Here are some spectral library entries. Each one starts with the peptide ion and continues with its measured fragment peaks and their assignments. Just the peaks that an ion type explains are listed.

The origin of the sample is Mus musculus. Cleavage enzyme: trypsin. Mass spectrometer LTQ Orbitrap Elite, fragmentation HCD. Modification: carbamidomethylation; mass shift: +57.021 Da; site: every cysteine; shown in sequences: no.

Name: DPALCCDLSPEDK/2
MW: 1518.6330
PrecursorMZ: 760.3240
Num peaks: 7
185.091 25 a2+
213.086 50 b2+
262.138 35 y2+
284.123 100 b3+
488.234 97 y4+
575.264 35 y5+
1123.434 31 y9+
Conf.: 99%

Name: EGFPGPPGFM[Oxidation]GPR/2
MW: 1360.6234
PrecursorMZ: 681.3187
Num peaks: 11
120.081 100 F immonium
127.086 27 internal PG-CO
155.081 51 internal PG
175.118 17 y1+
187.072 15 b2+
437.716 77 y8++
514.752 16 y10++
777.374 74 y7+
874.429 40 y8+
931.447 55 y9+
1028.499 70 y10+
Conf.: 99%

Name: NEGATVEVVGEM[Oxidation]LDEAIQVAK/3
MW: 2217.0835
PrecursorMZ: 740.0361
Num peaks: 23
129.102 58 y1-H2O+
147.113 28 y1+
171.112 24 internal VA
187.071 23 internal EG
201.123 21 y2-NH3+
216.098 49 a2+
218.150 37 y2+
229.118 32 internal VE
242.150 21 internal IQ
244.093 48 b2+
301.113 24 b3+
334.107 43 internal GEM[Oxidation]
445.277 31 y4+
558.360 21 y5+
683.297 21 b7-H2O+
684.284 23 b7-NH3+
758.445 35 y7+
782.375 23 b8-H2O+
800.379 25 b8+
873.466 100 y8+
986.546 44 y9+
1255.650 34 y12-CH4SO+
1319.655 29 y12+
Conf.: 99%

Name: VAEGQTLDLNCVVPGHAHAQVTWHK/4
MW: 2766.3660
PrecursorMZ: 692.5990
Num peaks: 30
110.071 29 H immonium
133.043 11 C(cam) immonium
143.118 20 a2+
171.113 30 b2+
186.087 9 internal GQ
201.087 7 internal AE
201.123 7 internal VT
229.118 7 internal LD
232.111 9 internal CV-CO
260.107 9 internal CV
266.161 13 y2-H2O+
275.081 8 internal NC
284.172 24 y2+
292.141 12 internal PGH
330.166 9 internal TLD
363.178 13 internal PGHA
374.150 9 internal NCV
470.252 9 y3+
500.239 7 internal PGHAH
586.283 7 b6+
607.815 10 y10++
636.327 11 y11++
675.845 17 y12-H2O++
684.851 100 y12++
734.386 33 y13++
814.396 18 b8+
869.461 16 y7+
1006.524 19 y8+
1077.559 13 y9+
1368.691 23 y12+
Conf.: 99%

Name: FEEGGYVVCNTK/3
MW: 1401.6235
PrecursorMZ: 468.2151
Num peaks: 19
120.081 77 F immonium
129.102 38 y1-H2O+
130.086 12 y1-NH3+
136.075 100 Y immonium
147.113 24 y1+
244.093 10 internal EGG
248.160 25 y2+
249.123 19 a2+
260.106 17 internal VC
275.081 19 internal CN
277.118 24 b2+
345.175 10 y3-NH3+
362.204 27 y3+
376.130 13 internal CNT
504.226 8 y4-H2O+
505.210 19 y4-NH3+
522.235 88 y4+
621.303 79 y5+
720.369 12 y6+
Conf.: 99%